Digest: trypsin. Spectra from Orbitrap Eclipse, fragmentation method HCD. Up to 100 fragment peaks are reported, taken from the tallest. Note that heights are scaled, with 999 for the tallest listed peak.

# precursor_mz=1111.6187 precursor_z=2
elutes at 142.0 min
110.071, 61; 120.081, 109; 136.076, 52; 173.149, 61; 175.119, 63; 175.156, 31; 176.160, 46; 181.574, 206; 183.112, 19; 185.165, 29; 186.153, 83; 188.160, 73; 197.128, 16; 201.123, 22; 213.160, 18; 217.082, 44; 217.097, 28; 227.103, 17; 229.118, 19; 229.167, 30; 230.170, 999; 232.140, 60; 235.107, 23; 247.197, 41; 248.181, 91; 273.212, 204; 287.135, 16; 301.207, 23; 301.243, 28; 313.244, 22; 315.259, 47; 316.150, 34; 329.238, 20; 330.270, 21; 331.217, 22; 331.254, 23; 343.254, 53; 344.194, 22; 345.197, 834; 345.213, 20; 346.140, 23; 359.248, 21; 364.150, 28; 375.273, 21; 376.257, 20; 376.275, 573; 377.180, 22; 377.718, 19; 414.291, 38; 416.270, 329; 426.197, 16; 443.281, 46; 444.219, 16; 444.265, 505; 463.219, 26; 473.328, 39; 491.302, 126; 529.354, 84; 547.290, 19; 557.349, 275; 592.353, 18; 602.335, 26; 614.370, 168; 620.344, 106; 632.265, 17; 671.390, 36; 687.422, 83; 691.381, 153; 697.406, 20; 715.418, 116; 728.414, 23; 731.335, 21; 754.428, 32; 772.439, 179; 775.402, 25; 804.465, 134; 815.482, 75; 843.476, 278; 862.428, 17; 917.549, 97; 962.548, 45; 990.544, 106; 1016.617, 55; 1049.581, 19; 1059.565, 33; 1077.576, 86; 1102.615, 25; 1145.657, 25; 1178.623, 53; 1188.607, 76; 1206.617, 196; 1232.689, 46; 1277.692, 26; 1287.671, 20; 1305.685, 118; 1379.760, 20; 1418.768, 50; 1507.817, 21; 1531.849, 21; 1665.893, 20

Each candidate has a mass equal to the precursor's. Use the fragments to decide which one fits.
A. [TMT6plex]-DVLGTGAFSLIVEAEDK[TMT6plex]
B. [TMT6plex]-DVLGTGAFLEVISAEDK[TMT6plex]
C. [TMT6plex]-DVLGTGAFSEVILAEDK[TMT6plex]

Result: C, [TMT6plex]-DVLGTGAFSEVILAEDK[TMT6plex]. Ion matches (b and y): 20 for A, 18 for B and 25 for C.

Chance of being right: 99%
Marked peaks: 120.081: F immonium | 185.165: internal VL-CO | 201.123: internal EV-CO | 213.160: internal VL | 217.082: internal SE | 217.097: internal FS-H2O | 229.118: internal EV | 230.170: whole tag | 235.107: internal FS | 287.135: internal GTGA | 316.150: internal SEV | 345.197: b1 | 346.140: internal FSE-H2O | 359.248: y1-NH3 | 364.150: internal FSE | 376.275: y1 | 377.180: internal TGAF | 416.270: a2 | 444.265: b2 | 463.219: internal FSEV | 491.302: y2 | 529.354: a3 | 557.349: b3 | 602.335: y3-H2O | 614.370: b4 | 620.344: y3 | 687.422: a5 | 691.381: y4 | 697.406: b5-H2O | 715.418: b5 | 772.439: b6 | 804.465: y5 | 815.482: a7 | 843.476: b7 | 917.549: y6 | 962.548: a8 | 990.544: b8 | 1016.617: y7 | 1049.581: a9 | 1059.565: b9-H2O | 1077.576: b9 | 1102.615: p-H2O++ | 1145.657: y8 | 1178.623: a10 | 1188.607: b10-H2O | 1206.617: b10 | 1232.689: y9 | 1277.692: a11 | 1287.671: b11-H2O | 1305.685: b11 | 1379.760: y10 | 1418.768: b12 | 1507.817: y12 | 1531.849: b13 | 1665.893: y14